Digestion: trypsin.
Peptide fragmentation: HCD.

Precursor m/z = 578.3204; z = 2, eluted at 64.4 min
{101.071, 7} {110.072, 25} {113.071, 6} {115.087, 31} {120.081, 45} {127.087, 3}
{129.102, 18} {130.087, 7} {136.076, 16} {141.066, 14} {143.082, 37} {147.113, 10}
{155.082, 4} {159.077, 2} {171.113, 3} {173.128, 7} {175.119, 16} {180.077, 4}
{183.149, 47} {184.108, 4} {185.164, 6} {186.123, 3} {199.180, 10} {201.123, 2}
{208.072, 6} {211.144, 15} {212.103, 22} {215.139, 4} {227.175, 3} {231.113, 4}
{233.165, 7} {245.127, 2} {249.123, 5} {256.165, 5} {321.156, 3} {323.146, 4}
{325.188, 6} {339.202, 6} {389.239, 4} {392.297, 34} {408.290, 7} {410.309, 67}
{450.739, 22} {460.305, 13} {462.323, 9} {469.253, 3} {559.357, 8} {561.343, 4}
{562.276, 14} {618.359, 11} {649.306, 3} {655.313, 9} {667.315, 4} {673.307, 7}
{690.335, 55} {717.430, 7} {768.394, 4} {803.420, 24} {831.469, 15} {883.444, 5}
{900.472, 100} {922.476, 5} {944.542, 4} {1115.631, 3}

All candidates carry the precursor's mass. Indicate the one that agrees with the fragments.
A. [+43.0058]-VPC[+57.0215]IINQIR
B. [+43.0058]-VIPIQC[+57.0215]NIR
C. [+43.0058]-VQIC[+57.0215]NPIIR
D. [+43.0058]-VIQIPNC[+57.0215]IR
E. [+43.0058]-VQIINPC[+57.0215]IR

B. Matching b and y ions: 2 for A, 8 for B, 2 for C, 6 for D and 2 for E.

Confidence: confident
Peak annotations: y7 (900.472); y5 (690.335); b1 (143.082); a1 (115.087); y6 (803.420); y7 2+ (450.739); y1 (175.119); y4 (562.276); imm(Q) (101.071); y5-NH3 (673.307); int. PIQ (339.202); y7-NH3 (883.444); b2 (256.165)